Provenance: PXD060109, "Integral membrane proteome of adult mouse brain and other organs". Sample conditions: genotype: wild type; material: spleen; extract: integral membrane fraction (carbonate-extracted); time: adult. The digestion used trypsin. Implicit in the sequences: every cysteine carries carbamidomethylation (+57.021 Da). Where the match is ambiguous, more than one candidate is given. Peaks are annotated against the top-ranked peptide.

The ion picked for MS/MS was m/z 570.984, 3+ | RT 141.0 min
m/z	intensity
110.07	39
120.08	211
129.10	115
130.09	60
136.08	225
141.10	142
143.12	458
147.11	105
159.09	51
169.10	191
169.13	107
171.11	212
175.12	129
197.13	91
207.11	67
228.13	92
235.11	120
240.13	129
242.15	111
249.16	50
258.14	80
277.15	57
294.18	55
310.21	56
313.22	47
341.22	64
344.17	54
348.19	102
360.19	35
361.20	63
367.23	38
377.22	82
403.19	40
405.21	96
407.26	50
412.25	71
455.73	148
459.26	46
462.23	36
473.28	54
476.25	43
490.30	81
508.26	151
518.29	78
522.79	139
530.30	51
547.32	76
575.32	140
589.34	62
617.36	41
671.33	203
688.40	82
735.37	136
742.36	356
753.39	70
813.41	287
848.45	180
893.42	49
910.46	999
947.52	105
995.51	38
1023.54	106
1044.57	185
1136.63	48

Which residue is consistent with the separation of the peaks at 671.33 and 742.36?
Measured gap 71.03 versus residue mass 71.04: a match to alanine (A).

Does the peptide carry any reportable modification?
Negative.

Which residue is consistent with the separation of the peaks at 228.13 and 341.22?
Difference 113.09, in line with leucine or isoleucine (L/I) (residue mass 113.08).

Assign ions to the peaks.
910.46: y7, 143.12: a2, 742.36: y5, 813.41: y6, 136.08: immonium Y, 171.11: b2, 120.08: immonium F, 671.33: y4, 169.10: internal PA, 508.26: y3, 455.73: y7²⁺, 141.10: internal PA-CO, 575.32: b6, 175.12: y1, 240.13: internal PAA, 235.11: internal AY, 242.15: internal GLA, 1023.54: y8, 348.19: internal LAY, 405.21: internal GLAY, 228.13: b3, 688.40: b7, 547.32: a6, 412.25: b5, 207.11: internal AY-CO, 341.22: b4, 361.20: y2, 277.15: internal YI, 344.17: y2-NH3, 159.09: immonium W, 249.16: internal YI-CO, 893.42: y7-NH3, 1136.63: y9, 313.22: a4, 403.19: internal PAAY

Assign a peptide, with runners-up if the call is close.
{"AVGLAYILPAAYFWR": "99%"}

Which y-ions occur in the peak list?
y1, y2, y3, y4, y5, y6, y7, y8 and y9.

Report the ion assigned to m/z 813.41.
m/z 813.41 corresponds to y6, i.e. the last 6 residues (AAYFWR), charge 1+.